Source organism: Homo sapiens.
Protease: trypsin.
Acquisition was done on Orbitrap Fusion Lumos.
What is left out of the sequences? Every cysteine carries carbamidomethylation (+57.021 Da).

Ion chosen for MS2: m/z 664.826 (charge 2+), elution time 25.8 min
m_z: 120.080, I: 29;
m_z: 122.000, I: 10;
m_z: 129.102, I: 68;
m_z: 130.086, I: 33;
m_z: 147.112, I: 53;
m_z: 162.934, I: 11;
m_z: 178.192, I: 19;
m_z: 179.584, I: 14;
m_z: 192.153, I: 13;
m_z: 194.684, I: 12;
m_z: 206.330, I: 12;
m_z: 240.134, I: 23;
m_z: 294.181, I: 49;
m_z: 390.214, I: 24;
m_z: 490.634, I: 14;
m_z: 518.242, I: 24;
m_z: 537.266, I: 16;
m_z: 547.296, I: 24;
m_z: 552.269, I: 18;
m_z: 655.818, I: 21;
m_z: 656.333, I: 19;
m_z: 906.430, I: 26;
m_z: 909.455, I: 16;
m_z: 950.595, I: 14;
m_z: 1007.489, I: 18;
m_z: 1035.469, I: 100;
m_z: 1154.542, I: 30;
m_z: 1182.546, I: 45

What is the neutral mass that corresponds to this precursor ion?
1327.637 Da, i.e. (m/z − 1.00728) × 2.

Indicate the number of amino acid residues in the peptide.
A total of 10 residues.

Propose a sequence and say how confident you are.
  KRFDTEEEFK | 99%

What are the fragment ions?
ion	m/z
b8	1035.469
y1-H2O	129.102
y1	147.112
y2	294.181
b9	1182.546
y1-NH3	130.086
a9	1154.542
imm. F	120.080
b7	906.430
b4	547.296
b8++	518.242
precursor-H2O++	655.818
y4	552.269

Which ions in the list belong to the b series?
b4, b7, b8 and b9.

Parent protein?
Arginine--tRNA ligase, cytoplasmic (RARS1, P54136), residues 278 to 287.

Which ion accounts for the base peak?
m/z 1035.469: b8, the first 8 residues (KRFDTEEE), charge 1+.

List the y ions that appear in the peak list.
y1, y2 and y4.